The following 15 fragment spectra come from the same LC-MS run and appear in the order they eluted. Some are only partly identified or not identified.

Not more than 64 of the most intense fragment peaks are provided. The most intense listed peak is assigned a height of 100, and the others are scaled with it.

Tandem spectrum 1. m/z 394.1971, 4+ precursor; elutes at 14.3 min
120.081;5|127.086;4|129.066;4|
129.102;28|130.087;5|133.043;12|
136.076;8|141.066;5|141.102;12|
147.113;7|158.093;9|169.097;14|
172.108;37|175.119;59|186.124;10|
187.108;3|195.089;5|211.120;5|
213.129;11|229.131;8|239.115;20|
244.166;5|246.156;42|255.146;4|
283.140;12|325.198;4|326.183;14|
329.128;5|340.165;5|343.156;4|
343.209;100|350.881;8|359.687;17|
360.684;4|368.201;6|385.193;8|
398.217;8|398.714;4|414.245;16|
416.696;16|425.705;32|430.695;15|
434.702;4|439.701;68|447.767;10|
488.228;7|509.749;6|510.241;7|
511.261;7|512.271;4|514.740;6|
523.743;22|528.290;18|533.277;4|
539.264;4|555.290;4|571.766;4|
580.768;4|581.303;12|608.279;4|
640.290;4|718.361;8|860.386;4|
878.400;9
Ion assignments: 175.12 = y1 +R, 246.16 = y2 +A, 343.21 = y3 +P, 172.11 = y3 2+, 414.25 = y4 +A, 528.29 = y5 +N, 239.12 = b2 +HT, 340.17 = b3 +T, 581.30 = b5 +IQ, 718.36 = b6 +H, 359.69 = b6 2+, 878.40 = b7 +C(+57.02), 439.70 = b7 2+, 488.23 = b8 2+ +P, 523.74 = b9 2+ +A, 580.77 = b10 2+ +N, 158.09 = y1-NH3, 229.13 = y2-NH3, 325.20 = y3-H2O, 326.18 = y3-NH3, 511.26 = y5-NH3, 860.39 = b7-H2O, 430.70 = b7-H2O 2+, 514.74 = b9-H2O 2+, 571.77 = b10-H2O 2+, 211.12 = a2, 141.10 = int(PA-CO), 169.10 = int(PA), 283.14 = int(PAN), 329.13 = int(C(+57.02)PA), 133.04 = immonium C(cam)
Peptide candidates:
#1 HTTIQHC(+57.02)PANAPAR, probability 99%

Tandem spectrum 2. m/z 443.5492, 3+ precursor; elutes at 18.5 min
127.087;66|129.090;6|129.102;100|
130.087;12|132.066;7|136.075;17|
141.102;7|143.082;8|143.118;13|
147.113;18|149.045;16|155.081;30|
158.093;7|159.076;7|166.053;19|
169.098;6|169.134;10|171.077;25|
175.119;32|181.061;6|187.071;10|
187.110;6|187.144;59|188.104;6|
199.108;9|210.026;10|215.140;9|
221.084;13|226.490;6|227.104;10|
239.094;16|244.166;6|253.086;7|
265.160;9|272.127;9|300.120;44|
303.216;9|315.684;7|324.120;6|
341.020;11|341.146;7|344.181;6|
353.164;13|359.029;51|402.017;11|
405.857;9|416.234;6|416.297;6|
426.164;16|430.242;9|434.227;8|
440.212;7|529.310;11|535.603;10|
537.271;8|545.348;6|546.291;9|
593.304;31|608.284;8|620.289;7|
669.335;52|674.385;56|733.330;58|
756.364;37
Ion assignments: 175.12 = y1 +R, 303.22 = y2 +K, 529.31 = y4 +PE, 265.16 = y4 2+, 315.68 = y5 2+ +T, 608.28 = y10 2+, 405.86 = y10 3+, 158.09 = y1-NH3
Peptide candidates:
#1 LPEDEDTPEKR, probability 90%

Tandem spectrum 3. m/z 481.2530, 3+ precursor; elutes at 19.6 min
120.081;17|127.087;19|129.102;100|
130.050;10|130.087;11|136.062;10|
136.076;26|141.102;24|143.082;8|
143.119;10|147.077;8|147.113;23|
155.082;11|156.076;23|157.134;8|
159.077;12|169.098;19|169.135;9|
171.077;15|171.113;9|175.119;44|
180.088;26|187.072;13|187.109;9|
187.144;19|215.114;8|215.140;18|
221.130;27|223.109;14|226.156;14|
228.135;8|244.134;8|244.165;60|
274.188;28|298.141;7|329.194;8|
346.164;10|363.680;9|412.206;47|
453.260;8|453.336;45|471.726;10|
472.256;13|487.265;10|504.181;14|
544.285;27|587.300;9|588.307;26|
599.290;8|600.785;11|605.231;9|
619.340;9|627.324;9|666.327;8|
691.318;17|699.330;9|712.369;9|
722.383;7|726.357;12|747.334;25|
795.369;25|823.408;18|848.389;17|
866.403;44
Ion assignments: 156.08 = y1 +H, 726.36 = y8, 363.68 = y8 2+, 823.41 = y9 +P, 412.21 = y9 2+, 600.79 = y12 2+ +VYD, 619.34 = b5, 136.08 = immonium Y
Peptide candidates:
#1 KIVYDPPKGSSGGH, probability 90%

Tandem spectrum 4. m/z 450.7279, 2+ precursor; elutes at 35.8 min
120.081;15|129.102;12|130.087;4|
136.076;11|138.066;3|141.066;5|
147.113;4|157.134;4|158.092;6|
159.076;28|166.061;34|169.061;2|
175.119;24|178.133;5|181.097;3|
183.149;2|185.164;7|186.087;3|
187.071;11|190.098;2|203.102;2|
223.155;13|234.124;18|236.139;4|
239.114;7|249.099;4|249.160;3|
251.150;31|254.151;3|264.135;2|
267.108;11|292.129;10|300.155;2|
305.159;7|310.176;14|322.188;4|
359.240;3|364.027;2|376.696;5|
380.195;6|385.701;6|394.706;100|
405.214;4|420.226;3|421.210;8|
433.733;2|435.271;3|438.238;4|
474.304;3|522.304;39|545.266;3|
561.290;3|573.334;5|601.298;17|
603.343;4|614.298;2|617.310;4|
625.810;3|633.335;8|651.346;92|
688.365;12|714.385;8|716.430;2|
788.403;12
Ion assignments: 147.11 = y1 +K, 310.18 = y2 +Y, 438.24 = y3 +Q, 601.30 = y4 +Y, 714.39 = y5 +L, 187.07 = b2 +DA, 300.16 = b3 +L, 129.10 = y1-H2O, 130.09 = y1-NH3, 420.23 = y3-H2O, 421.21 = y3-NH3, 169.06 = b2-H2O, 159.08 = a2, 136.08 = immonium Y
Peptide candidates:
#1 DALYQYK, probability 98%

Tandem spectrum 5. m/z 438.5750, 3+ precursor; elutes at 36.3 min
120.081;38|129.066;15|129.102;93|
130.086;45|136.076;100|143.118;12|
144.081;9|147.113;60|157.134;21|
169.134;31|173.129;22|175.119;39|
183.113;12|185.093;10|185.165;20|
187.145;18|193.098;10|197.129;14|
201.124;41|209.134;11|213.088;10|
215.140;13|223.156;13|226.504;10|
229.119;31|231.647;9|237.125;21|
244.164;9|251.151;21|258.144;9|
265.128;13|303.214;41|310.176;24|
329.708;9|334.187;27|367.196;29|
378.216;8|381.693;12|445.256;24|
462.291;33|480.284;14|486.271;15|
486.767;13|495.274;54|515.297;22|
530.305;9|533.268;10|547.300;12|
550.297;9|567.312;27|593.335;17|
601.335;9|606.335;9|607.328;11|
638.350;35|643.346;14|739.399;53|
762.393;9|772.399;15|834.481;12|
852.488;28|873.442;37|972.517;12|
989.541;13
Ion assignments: 175.12 = y1 +R, 303.21 = y2 +K, 515.30 = y4 +PD, 643.35 = y5 +Q, 772.40 = y6 +E, 873.44 = y7 +T, 972.52 = y8 +V, 486.77 = y8 2+, 229.12 = b2 +LD, 201.12 = a2
Peptide candidates:
#1 LDLVTEQPDKR, probability 99%

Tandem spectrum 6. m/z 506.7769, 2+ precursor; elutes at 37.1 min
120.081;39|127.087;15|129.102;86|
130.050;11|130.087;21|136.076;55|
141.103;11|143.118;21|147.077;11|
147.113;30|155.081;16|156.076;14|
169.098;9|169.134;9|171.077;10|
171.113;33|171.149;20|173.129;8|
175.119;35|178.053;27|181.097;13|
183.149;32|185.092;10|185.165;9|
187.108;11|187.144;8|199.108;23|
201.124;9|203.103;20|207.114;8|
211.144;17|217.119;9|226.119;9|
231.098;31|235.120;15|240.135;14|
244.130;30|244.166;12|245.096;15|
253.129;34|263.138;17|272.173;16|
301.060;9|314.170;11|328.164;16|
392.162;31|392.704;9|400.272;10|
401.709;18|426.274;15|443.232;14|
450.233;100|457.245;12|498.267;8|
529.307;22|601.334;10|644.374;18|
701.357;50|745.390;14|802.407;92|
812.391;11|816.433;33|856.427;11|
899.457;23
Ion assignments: 175.12 = y1 +R, 745.39 = y7, 816.43 = y8 +A, 457.25 = y9 2+ +P, 169.13 = a2, 498.27 = parent-NH3 2+
Peptide candidates:
#1 VPADAAEALR, probability 80%

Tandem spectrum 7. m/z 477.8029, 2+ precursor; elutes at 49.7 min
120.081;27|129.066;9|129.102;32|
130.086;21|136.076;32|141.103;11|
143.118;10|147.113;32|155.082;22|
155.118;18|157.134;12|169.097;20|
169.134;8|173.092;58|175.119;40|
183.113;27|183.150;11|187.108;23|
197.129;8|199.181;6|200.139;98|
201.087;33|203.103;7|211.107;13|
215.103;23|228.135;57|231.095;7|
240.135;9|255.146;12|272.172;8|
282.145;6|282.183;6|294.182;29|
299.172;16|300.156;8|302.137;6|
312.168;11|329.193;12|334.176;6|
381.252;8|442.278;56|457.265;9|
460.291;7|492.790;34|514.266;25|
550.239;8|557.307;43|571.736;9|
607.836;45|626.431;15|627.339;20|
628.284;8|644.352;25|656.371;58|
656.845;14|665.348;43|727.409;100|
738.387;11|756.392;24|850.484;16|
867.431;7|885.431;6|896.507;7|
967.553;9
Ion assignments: 147.11 = y1 +K, 626.43 = y6, 228.14 = b2 +IN, 129.10 = y1-H2O, 130.09 = y1-NH3, 211.11 = b2-NH3, 200.14 = a2
Peptide candidates:
#1 INTPLAVVK, probability 45%
#2 LNTPLAVVK, probability 45%

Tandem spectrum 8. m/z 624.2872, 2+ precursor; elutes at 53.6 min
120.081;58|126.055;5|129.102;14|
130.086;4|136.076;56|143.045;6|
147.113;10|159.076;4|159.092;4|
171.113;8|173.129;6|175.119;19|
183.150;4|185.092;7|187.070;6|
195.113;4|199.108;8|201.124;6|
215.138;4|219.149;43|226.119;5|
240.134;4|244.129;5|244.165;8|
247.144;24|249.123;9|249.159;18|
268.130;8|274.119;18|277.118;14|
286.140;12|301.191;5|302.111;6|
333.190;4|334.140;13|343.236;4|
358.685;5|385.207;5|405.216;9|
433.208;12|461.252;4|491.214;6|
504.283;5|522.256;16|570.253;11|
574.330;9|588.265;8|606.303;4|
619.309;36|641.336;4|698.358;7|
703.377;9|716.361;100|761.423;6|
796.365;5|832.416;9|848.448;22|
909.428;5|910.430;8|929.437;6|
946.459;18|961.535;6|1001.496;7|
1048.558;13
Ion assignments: 175.12 = y1 +R, 333.19 = y3 +SA, 461.25 = y4 +Q, 574.33 = y5 +L, 703.38 = y6 +E, 832.42 = y7 +E, 946.46 = y8 +N, 302.11 = b2 +DW, 929.44 = y8-NH3, 274.12 = a2, 159.09 = immonium W
Peptide candidates:
#1 DWNEELQSAR, probability 90%
Probable co-eluting peptide: VFEGVPPPYDK, 2+, precursor 624.32. Ions: 147.11 = y1, 247.14 = b2, 433.21 = b4, 522.26 = y4, 619.31 = y5, 716.36 = y6, 1001.50 = y9

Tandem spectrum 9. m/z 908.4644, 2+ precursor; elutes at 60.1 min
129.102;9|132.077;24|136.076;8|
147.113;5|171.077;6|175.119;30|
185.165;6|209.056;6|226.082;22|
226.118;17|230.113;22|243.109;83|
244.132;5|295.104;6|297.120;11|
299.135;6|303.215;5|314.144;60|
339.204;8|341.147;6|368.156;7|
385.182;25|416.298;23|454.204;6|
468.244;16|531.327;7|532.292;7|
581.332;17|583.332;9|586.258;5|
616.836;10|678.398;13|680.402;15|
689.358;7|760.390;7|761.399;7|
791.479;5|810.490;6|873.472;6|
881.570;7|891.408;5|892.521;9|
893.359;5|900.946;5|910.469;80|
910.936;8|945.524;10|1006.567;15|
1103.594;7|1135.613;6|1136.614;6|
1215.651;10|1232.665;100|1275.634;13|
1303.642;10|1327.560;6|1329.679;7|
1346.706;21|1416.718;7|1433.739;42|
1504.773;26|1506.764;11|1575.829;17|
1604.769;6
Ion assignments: 175.12 = y1 +R, 689.36 = y6, 760.39 = y7 +A, 873.47 = y8 +L, 185.17 = a2
Peptide candidates:
#1 VLGGSQGDSAALAGELQSR, probability 60%

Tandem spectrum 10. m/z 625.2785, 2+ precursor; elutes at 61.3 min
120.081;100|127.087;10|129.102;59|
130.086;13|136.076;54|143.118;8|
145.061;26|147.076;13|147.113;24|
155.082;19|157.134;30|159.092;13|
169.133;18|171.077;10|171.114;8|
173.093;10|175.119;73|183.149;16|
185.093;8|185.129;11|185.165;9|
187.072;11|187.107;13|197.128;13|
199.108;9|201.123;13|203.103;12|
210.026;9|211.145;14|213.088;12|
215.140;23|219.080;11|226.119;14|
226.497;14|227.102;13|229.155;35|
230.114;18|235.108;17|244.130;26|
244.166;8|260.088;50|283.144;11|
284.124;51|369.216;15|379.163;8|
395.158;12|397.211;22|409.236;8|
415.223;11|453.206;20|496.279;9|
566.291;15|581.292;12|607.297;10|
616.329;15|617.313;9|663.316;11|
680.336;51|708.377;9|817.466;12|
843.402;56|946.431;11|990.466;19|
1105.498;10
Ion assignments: 175.12 = y1 +R, 453.21 = y3 +YD, 566.29 = y4 +L, 680.34 = y5 +N, 843.40 = y6 +Y, 990.47 = y7 +F, 1105.50 = y8 +D, 145.06 = b2 +SG, 260.09 = b3 +D, 663.32 = y5-NH3, 120.08 = immonium F, 136.08 = immonium Y
Peptide candidates:
#1 SGDFYNLYDR, probability 99%

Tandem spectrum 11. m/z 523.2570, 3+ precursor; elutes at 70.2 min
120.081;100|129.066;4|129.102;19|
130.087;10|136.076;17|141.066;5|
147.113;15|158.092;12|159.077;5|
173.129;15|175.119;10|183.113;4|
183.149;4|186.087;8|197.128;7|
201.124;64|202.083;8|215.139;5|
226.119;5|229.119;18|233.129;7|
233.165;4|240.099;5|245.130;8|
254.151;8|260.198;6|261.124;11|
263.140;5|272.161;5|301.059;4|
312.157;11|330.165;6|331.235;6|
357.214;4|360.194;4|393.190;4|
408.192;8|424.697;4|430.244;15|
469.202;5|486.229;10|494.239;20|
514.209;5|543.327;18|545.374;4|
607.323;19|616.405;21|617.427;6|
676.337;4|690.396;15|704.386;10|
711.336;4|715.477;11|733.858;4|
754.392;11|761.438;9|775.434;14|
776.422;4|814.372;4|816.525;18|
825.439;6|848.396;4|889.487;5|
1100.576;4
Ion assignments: 175.12 = y1 +R, 393.19 = y3 +M(+15.99)A, 494.24 = y4 +T, 607.32 = y5 +L, 754.39 = y6 +F, 825.44 = y7 +A, 186.09 = b2 +NA, 486.23 = b5 +SNV, 814.37 = b8 +EQA, 430.24 = y4-CH4SO, 543.33 = y5-CH4SO, 690.40 = y6-CH4SO, 889.49 = y8-CH4SO, 469.20 = b5-NH3, 158.09 = a2, 120.08 = immonium F
Peptide candidates:
#1 NASNVEQAFLTM(+15.99)AR, probability 99%

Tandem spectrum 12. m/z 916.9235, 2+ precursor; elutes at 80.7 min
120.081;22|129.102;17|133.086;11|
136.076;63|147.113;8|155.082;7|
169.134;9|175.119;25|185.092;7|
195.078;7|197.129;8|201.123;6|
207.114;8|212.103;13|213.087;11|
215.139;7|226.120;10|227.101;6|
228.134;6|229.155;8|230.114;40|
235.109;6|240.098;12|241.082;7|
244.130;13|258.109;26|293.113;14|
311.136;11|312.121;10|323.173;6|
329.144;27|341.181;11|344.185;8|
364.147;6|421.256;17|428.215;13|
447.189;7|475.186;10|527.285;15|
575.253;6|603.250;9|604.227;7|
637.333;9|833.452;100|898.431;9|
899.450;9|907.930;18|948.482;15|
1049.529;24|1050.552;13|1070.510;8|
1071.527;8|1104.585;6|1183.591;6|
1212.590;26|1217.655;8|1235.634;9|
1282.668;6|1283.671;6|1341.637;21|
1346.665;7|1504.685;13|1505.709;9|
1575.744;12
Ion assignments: 175.12 = y1 +R, 421.26 = y3 +FV, 637.33 = y5 +TD, 833.45 = y7 +PV, 948.48 = y8 +D, 1049.53 = y9 +T, 1212.59 = y10 +Y, 1341.64 = y11 +E, 1504.69 = y12 +Y, 1575.74 = y13 +A, 258.11 = b2 +QE, 329.14 = b3 +A, 240.10 = b2-H2O, 241.08 = b2-NH3, 311.14 = b3-H2O, 312.12 = b3-NH3, 475.19 = b4-NH3, 603.25 = b5-H2O, 604.23 = b5-NH3, 230.11 = a2, 169.13 = int(PV-CO), 185.09 = int(DP-CO), 197.13 = int(PV), 201.12 = int(VT), 207.11 = int(AY-CO), 213.09 = int(DP), 235.11 = int(AY), 293.11 = int(YE), 364.15 = int(EAY), 120.08 = immonium F, 136.08 = immonium Y
Peptide candidates:
#1 QEAYEYTDPVTDFVR, probability 99%

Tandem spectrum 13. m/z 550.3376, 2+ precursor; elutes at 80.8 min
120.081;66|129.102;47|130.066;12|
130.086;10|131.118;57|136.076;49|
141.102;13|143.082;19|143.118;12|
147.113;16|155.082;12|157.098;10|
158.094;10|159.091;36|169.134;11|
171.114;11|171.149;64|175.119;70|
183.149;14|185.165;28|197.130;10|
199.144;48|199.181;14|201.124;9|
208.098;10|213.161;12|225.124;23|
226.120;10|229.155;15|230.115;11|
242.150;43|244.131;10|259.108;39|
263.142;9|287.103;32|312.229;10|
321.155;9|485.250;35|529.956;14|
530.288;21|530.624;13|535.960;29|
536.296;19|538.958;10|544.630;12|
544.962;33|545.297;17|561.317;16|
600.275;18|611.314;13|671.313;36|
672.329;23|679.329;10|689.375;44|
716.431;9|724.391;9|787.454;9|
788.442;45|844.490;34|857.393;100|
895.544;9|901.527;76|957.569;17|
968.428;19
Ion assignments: 175.12 = y1 +R, 561.32 = y4 +SLW, 689.38 = y5 +Q, 788.44 = y6 +V, 901.53 = y7 +L, 199.14 = b2 +VV, 312.23 = b3 +L, 158.09 = y1-NH3, 171.15 = a2, 159.09 = immonium W
Peptide candidates:
#1 VVLVQSLWR, probability 99%

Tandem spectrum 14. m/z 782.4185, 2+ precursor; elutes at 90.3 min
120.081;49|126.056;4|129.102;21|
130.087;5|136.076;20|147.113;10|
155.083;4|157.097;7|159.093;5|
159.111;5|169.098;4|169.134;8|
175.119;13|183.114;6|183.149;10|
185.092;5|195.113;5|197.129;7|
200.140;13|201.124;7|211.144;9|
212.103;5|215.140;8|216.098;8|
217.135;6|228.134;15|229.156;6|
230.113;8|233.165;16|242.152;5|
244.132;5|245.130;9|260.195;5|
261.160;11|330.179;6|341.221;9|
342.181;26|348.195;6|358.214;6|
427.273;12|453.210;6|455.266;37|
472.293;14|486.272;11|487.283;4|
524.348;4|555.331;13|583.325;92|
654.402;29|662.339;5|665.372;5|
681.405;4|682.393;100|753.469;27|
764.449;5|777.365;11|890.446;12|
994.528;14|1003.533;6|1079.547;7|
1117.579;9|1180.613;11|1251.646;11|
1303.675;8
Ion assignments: 147.11 = y1 +K, 260.20 = y2 +I, 662.34 = y6, 777.37 = y7 +D, 890.45 = y8 +L, 1003.53 = y9 +L, 1117.58 = y10 +N, 1303.68 = y12 +SV, 261.16 = b2 +LF, 348.20 = b3 +S, 129.10 = y1-H2O, 130.09 = y1-NH3, 330.18 = b3-H2O, 233.17 = a2, 120.08 = immonium F
Peptide candidates:
#1 LFSVNLLDESGEIK, probability 99%

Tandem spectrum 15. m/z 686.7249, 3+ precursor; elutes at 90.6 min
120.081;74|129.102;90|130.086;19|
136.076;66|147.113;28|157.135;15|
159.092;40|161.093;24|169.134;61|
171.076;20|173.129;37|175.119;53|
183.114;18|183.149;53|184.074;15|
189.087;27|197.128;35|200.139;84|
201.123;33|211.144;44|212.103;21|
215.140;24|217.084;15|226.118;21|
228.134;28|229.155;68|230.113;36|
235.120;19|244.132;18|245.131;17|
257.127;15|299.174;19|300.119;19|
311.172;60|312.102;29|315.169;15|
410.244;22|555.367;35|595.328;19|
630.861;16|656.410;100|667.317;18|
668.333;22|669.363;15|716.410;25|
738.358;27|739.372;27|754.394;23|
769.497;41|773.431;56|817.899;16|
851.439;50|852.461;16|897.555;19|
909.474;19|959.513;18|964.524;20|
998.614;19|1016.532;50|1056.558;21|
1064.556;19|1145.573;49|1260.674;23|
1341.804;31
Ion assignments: 175.12 = y1 +R, 555.37 = y5, 656.41 = y6 +T, 769.50 = y7 +I, 897.56 = y8 +Q, 998.61 = y9 +T, 1341.80 = y12 +PFV, 189.09 = b2 +TS, 171.08 = b2-H2O, 300.12 = b3-H2O, 161.09 = a2, 120.08 = immonium F
Peptide candidates:
#1 TSEASLKPFVTQITGPLIR, probability 90%

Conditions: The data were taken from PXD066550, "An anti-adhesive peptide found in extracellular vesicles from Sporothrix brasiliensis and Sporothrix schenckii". Sample species: Sporothrix sp. Proteins were cut into peptides with trypsin. The peptide ions were fragmented by HCD; the mass spectrometer was Orbitrap Exploris 480.